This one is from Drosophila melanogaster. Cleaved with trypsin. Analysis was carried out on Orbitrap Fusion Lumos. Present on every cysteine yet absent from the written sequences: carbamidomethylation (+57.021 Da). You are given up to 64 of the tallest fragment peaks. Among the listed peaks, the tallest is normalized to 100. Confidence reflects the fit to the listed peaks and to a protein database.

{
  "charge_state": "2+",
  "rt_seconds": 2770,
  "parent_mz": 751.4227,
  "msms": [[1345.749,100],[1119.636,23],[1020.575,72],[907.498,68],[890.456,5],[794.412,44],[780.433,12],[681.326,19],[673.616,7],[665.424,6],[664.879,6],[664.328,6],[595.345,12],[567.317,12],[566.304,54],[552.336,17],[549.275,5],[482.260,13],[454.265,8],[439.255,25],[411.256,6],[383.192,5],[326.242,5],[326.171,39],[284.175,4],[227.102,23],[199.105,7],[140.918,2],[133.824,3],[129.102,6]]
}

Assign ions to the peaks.
y2 +HK 284.175, y5 +PAN 566.304, y6 +D 681.326, y7 +I 794.412, y8 +I 907.498, y9 +I 1020.575, y10 +V 1119.636, y12 +PE 1345.749, b4 383.192, b5 +V 482.260, b6 +I 595.345, y5-NH3 549.275, a2 129.102, a5 454.265, int(PE) 227.102, int(VPE) 326.171, int(VII) 326.242, int(PEVI) 439.255, int(PEVII) 552.336, int(PEVIII) 665.424

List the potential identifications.
GVPEVIIIDPANHK
Certainty: very strong, 99%

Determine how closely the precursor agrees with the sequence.
Against the calculated m/z of 751.4223, the error is +0.5 ppm.

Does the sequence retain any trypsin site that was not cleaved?
No.

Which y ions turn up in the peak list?
y2, y5, y6, y7, y8, y9, y10 and y12.